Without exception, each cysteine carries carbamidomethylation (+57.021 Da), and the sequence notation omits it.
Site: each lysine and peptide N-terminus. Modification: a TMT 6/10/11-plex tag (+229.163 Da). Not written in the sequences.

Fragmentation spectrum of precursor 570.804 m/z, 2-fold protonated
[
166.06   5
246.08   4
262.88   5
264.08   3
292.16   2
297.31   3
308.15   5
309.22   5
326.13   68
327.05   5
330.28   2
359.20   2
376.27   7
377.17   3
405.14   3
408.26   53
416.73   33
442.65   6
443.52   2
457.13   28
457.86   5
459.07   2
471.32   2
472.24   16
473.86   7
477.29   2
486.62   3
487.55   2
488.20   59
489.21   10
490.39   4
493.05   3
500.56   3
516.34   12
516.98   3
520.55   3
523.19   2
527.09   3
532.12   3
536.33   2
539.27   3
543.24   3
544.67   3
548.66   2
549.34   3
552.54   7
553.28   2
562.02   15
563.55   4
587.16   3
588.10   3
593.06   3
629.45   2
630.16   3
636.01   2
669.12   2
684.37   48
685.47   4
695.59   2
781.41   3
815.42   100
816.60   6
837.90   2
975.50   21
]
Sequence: EIVLMCF (prob. 98%)
Monoisotopic mass: 1139.5922 Da
Bonds covered: 5 of 6
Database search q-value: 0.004
Organism: Paratrimastix pyriformis
Specificity: one end was not made by the enzyme
Residues whose order the peaks leave open: V3-L4
Fragment assignments:
y1: 166.06
y2-H2O: 308.15
y2: 326.13
b1: 359.20
y3: 457.13
b2: 472.24
b3-H2O: 553.28
precursor-H2O++: 562.02
b4: 684.37
b4 isotope: 685.47
b5: 815.42
b5 isotope: 816.60
b6: 975.50

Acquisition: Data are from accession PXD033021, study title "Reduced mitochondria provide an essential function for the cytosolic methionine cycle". Sample: Paratrimastix pyriformis. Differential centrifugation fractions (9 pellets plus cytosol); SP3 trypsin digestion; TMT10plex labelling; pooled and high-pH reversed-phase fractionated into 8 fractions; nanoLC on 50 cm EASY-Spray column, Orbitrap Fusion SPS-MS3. The sample: material: cells; tmt channels: differential centrifugation subcellular fractions (LOPIT). Digested with trypsin. The mass spectrometer used was Orbitrap Fusion, with CID as the fragmentation method. Fragment masses are of low resolution, good to about 0.5 m/z.